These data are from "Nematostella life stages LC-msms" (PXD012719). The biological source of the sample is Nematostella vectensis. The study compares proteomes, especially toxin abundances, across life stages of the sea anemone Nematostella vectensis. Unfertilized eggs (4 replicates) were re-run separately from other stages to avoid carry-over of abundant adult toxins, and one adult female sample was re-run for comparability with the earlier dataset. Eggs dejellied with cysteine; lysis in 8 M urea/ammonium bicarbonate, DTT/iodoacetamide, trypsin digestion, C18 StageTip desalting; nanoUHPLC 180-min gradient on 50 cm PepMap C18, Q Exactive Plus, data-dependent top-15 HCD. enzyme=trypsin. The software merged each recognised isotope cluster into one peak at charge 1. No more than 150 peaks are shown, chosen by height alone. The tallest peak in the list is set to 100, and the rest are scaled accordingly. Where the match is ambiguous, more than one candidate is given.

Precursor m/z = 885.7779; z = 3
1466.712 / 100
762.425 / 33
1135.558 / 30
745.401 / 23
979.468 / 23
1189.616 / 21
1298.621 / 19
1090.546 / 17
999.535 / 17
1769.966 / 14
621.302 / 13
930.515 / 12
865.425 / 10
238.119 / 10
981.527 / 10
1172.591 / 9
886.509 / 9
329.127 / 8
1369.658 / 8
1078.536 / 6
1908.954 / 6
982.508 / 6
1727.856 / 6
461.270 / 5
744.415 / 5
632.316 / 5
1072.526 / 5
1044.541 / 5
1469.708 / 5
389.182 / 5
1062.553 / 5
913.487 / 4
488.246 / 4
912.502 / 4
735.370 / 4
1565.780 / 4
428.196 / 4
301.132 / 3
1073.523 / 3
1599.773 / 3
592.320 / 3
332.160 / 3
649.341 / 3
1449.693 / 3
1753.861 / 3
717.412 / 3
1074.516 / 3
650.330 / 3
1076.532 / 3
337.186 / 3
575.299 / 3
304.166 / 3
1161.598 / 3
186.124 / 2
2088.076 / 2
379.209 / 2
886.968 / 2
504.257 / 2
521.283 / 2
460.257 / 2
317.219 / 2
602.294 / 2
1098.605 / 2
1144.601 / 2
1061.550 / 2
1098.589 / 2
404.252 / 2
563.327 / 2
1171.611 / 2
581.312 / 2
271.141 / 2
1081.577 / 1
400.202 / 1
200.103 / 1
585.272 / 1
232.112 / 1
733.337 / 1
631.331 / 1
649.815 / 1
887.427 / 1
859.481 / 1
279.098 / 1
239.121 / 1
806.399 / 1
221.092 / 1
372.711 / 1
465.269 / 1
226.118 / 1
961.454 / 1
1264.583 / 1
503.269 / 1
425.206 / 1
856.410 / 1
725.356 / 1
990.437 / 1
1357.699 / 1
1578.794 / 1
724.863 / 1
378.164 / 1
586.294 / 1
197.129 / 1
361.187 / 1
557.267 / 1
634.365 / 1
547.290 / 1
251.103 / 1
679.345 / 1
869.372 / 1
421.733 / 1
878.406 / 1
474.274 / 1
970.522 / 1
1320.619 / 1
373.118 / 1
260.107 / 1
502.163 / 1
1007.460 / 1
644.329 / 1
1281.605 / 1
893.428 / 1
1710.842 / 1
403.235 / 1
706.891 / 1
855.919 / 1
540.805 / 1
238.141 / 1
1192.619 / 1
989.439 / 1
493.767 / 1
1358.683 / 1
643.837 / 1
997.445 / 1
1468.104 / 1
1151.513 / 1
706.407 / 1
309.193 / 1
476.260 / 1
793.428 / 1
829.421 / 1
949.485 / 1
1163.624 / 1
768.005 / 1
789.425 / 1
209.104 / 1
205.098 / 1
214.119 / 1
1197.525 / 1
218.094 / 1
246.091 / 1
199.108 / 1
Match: QAAIHAGIPAC[Carbamidomethyl]VPAYGVNMLC[Carbamidomethyl]GSGLK (prob. 0.99)
Calculated mass: 2654.3131 Da
Precursor error: -0.5 ppm
Bond coverage: 20 of 25
Protein match: Acetyl-CoA acetyltransferase, cytosolic (NEMVEDRAFT_v1g169195, A7SD67)
Position in protein: 74-99
Taxon: Nematostella vectensis
Observed mass: 2654.312 Da
Stretches of unproven order: Q1-A2, I4-H5, M19-L20, G24-K26
Marked peaks: 317.22 (y(3)), 404.25 (y(4)), 461.27 (y(5)), 621.30 (y(6)), 865.43 (y(8)), 979.47 (y(9)), 1078.54 (y(10)), 1135.56 (y(11)), 1298.62 (y(12)), 649.82 (y(12)^2+), 1369.66 (y(13)), 1466.71 (y(14)), 1565.78 (y(15)), 200.10 (b(2)), 271.14 (b(3)), 521.28 (b(5)), 592.32 (b(6)), 649.34 (b(7)), 762.43 (b(8)), 859.48 (b(9)), 930.52 (b(10)), 1090.55 (b(11)), 1189.62 (b(12)), 643.84 (b(13)^2+), 1357.70 (b(14)), 961.45 (y(9)-H2O), 1281.61 (y(12)-NH3), 1449.69 (y(14)-NH3), 503.27 (b(5)-H2O), 504.26 (b(5)-NH3), 575.30 (b(6)-NH3), 631.33 (b(7)-H2O), 632.32 (b(7)-NH3), 744.42 (b(8)-H2O), 745.40 (b(8)-NH3), 372.71 (b(8)-H2O^2+), 421.73 (b(9)-NH3^2+), 912.50 (b(10)-H2O), 913.49 (b(10)-NH3), 1072.53 (b(11)-H2O), 1171.61 (b(12)-H2O), 1172.59 (b(12)-NH3), 1062.55 (a(11)), 186.12 (VN-CO internal), 197.13 (VP internal), 209.10 (HA internal), 214.12 (VN internal), 218.09 (NM-CO internal), 221.09 (YG internal), 232.11 (C[Carbamidomethyl]V-CO internal), 246.09 (NM internal), 260.11 (C[Carbamidomethyl]V internal), 329.13 (PAC[Carbamidomethyl] internal), 332.16 (PAY internal), 379.21 (IHAG internal), 389.18 (PAYG internal), 428.20 (PAC[Carbamidomethyl]V internal), 602.29 (PAYGVN internal), 1073.52 (b(11)-H2O 13C)